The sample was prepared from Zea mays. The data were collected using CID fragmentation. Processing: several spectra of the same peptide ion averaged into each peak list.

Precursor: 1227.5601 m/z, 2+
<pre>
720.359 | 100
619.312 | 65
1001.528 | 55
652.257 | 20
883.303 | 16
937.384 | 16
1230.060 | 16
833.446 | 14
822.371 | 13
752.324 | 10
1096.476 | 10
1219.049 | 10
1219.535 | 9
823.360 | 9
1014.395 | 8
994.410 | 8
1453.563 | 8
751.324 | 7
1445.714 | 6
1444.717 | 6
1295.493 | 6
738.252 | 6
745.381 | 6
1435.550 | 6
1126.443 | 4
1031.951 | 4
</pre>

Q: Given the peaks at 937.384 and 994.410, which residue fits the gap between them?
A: The residue mass of glycine (G) is 57.021, which matches the gap of 57.026.

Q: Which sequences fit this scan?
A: YVMEEVADGEGDSAPAITPAEFR - confident, 99%

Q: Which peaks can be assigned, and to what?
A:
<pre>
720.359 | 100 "y6"
619.312 | 65 "y5"
1001.528 | 55 "y9"
652.257 | 20 "b5"
883.303 | 16 "unknown"
937.384 | 16 "b8"
1230.060 | 16 "unknown"
833.446 | 14 "y7"
822.371 | 13 "unknown"
752.324 | 10 "unknown"
1096.476 | 10 "y21^2"
1219.049 | 10 "unknown"
1219.535 | 9 "unknown"
823.360 | 9 "unknown"
1014.395 | 8 "unknown"
994.410 | 8 "b9"
1453.563 | 8 "b14"
751.324 | 7 "b6"
1445.714 | 6 "unknown"
1444.717 | 6 "unknown"
1295.493 | 6 "b12"
738.252 | 6 "unknown"
745.381 | 6 "unknown"
1435.550 | 6 "b14-18"
1126.443 | 4 "unknown"
1031.951 | 4 "unknown"
</pre>

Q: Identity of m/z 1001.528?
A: m/z 1001.528 is identified as y9, representing the last 9 residues (PAITPAEFR), charge 1+.

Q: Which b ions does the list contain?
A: b5, b6, b8, b9, b12 and b14.